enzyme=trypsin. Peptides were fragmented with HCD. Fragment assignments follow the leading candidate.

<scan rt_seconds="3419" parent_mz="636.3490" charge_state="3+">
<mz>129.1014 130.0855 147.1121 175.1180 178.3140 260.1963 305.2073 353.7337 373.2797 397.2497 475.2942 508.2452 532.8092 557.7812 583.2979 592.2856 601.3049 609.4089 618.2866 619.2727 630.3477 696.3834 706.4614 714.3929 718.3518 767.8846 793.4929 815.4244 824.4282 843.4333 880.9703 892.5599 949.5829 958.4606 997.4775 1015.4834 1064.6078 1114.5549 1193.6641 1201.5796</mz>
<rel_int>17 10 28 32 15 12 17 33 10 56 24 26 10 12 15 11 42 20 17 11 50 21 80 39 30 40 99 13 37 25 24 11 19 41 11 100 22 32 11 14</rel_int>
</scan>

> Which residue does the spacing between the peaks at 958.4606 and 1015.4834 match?
The observed gap, 57.0228, agrees with the residue mass of glycine (G), 57.0215.

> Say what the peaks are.
129.1014 y1-H2O, 130.0855 y1-NH3, 147.1121 y1, 260.1963 y2, 305.2073 y5^2, 353.7337 y6^2, 373.2797 y3, 397.2497 y7^2, 475.2942 y9^2, 508.2452 b9^2, 532.8092 y10^2, 557.7812 b10^2, 583.2979 b5-H2O, 592.2856 b11-H2O^2, 601.3049 b5, 609.4089 y5, 630.3477 p-H2O^3, 696.3834 b6-H2O, 706.4614 y6, 714.3929 b6, 718.3518 b13^2, 767.8846 b14^2, 793.4929 y7, 815.4244 b15-H2O^2, 824.4282 b15^2, 843.4333 b7, 880.9703 b16^2, 892.5599 y8, 949.5829 y9, 958.4606 b8, 997.4775 b9-H2O, 1015.4834 b9, 1064.6078 y10, 1114.5549 b10, 1201.5796 b11

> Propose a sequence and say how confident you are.
EARPFIEDGVSPHVIIK - confident

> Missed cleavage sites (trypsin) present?
No, none.

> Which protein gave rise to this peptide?
T-complex protein 1 subunit eta (RHTO0S_23e01090g, A0A061BGP6, Rhodotorula toruloides), residues 114 to 130; number of other genes with the same peptide: 2.

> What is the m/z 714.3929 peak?
The peak at m/z 714.3929 comes from b6, that is, the first 6 residues (EARPFI), charge 1+.

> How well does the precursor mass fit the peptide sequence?
Calculation gives m/z 636.3510, hence an error of -3.2 ppm.